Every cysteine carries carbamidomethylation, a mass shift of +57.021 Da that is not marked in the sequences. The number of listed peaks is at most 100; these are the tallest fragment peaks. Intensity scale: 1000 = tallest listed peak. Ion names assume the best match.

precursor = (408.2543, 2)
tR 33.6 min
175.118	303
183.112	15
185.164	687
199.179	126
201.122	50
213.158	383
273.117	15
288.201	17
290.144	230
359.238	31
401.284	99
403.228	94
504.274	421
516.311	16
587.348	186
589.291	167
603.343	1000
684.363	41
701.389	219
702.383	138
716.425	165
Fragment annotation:
603.343: y5
185.164: a2
213.158: b2
175.118: y1
716.425: y6
201.122: LS internal
516.311: y4
183.112: LS-H2O internal
Assignment: VLSEIVR - 0.50; VLISN(deam)LR - 0.25
Different peptides fit this precursor.
Neutral mass: 814.494 Da

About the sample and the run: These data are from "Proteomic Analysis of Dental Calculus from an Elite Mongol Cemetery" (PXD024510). The sample was obtained from Homo sapiens. For digestion, trypsin was used. The data come from Q Exactive.